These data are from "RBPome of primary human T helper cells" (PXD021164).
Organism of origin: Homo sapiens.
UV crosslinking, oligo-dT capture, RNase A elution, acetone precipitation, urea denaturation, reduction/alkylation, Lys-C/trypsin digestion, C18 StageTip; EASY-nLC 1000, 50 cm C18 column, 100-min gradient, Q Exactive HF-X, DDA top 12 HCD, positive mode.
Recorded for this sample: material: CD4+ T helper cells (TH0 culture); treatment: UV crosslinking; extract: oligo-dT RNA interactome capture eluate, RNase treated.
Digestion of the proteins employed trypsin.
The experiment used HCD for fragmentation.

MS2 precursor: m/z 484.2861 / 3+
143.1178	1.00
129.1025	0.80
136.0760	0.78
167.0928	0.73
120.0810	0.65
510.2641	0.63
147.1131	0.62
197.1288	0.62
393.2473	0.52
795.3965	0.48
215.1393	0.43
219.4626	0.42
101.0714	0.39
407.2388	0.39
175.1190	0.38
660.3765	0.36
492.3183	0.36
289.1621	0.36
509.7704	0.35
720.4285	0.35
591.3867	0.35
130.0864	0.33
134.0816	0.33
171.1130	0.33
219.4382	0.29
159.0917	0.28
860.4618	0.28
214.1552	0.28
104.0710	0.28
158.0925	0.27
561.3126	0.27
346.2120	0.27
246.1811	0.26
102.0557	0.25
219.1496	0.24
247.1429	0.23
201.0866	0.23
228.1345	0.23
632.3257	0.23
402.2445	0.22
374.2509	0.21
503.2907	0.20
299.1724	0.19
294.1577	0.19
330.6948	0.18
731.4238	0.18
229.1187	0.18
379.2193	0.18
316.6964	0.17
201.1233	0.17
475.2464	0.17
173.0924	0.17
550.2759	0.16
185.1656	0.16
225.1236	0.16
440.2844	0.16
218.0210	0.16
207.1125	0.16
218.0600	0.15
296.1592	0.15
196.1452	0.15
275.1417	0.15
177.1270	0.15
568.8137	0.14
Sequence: [Carbamidomethyl]-LVHPGVAEVVFVK, 45%; else LVH[Carbamidomethyl]PGVAEVVFVK, 40%
The doubt is over which residue is modified.
From protein: Polymerase delta-interacting protein 3 (POLDIP3, Q9BY77)
Matched peaks (top candidate):
143.1178	1.00 "a1"
129.1025	0.80 "y1-H2O"
136.0760	0.78 "?"
167.0928	0.73 "?"
120.0810	0.65 "Imm-F"
510.2641	0.63 "?"
147.1131	0.62 "y1"
197.1288	0.62 "y3^2+"
393.2473	0.52 "y3"
795.3965	0.48 "?"
215.1393	0.43 "?"
219.4626	0.42 "?"
101.0714	0.39 "?"
407.2388	0.39 "b3"
175.1190	0.38 "?"
660.3765	0.36 "b6"
492.3183	0.36 "y4"
289.1621	0.36 "?"
509.7704	0.35 "?"
720.4285	0.35 "y6"
591.3867	0.35 "y5"
130.0864	0.33 "y1-NH3"
134.0816	0.33 "?"
171.1130	0.33 "b1"
219.4382	0.29 "?"
159.0917	0.28 "?"
860.4618	0.28 "b8"
214.1552	0.28 "?"
104.0710	0.28 "?"
158.0925	0.27 "?"
561.3126	0.27 "b5"
346.2120	0.27 "internal VVF"
246.1811	0.26 "y2"
102.0557	0.25 "Imm-E"
219.1496	0.24 "?"
247.1429	0.23 "?"
201.0866	0.23 "?"
228.1345	0.23 "internal GVA"
632.3257	0.23 "?"
402.2445	0.22 "?"
374.2509	0.21 "?"
503.2907	0.20 "?"
299.1724	0.19 "?"
294.1577	0.19 "?"
330.6948	0.18 "b6^2+"
731.4238	0.18 "b7"
229.1187	0.18 "?"
379.2193	0.18 "?"
316.6964	0.17 "?"
201.1233	0.17 "?"
475.2464	0.17 "?"
173.0924	0.17 "?"
550.2759	0.16 "?"
185.1656	0.16 "?"
225.1236	0.16 "?"
440.2844	0.16 "?"
218.0210	0.16 "?"
207.1125	0.16 "?"
218.0600	0.15 "?"
296.1592	0.15 "?"
196.1452	0.15 "?"
275.1417	0.15 "?"
177.1270	0.15 "?"
568.8137	0.14 "?"